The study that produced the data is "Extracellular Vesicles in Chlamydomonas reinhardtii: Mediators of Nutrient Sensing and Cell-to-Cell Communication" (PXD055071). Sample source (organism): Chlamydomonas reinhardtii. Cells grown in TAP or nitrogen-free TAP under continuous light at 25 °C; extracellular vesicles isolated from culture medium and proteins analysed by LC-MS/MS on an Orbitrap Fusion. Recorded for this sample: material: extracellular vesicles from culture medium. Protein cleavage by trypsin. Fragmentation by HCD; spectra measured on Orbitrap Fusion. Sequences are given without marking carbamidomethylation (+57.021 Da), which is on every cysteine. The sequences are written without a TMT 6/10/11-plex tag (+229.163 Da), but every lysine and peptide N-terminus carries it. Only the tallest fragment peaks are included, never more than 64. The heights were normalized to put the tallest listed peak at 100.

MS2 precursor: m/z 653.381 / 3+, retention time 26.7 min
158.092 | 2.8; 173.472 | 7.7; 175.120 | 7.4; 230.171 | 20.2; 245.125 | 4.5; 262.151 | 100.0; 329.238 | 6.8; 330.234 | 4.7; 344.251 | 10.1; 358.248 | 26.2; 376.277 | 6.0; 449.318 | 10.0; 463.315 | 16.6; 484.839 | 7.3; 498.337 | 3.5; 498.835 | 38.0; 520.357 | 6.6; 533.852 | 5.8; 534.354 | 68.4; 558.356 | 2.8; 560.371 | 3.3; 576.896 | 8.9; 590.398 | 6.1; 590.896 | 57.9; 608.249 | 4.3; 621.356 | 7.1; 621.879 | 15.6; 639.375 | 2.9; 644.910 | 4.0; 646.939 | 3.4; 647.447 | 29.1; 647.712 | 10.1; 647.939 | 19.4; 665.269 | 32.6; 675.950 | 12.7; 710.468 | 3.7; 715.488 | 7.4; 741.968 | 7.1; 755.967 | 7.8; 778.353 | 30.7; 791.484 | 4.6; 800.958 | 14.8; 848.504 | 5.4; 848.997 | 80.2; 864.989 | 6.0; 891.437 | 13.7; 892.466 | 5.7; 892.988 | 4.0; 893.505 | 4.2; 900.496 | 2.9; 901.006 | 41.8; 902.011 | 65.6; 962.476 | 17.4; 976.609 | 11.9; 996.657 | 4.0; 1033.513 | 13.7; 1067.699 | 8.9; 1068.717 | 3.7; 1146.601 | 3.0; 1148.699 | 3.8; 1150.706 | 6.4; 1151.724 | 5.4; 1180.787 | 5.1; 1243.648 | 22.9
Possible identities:
* QKPLAAILGCADSR | 99%
Chemical formula: C79[13C]8H150N22[15N]2O24S
Explained intensity: 65%
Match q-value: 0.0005
From protein: Carbonic anhydrase (Cah6, Q6S7R9)
Protein positions: 94-107
Order not fixed by the main ion series: none
Explained peaks: 175.120: y1, 262.151: y2, 608.249: y5, 665.269: y6, 778.353: y7, 891.437: y8, 962.476: y9, 1033.513: y10, 1146.601: y11, 1243.648: y12, 800.958: y13 2+, 715.488: b2, 358.248: b2 2+, 463.315: b4 2+, 996.657: b5, 498.835: b5 2+, 1067.699: b6, 534.354: b6 2+, 1180.787: b7, 590.896: b7 2+, 675.950: b9 2+, 755.967: b10 2+, 791.484: b11 2+, 848.997: b12 2+, 158.092: y1-NH3, 245.125: y2-NH3, 330.234: a1, 647.712: precursor-NH3 3+, 230.171: cleaved tag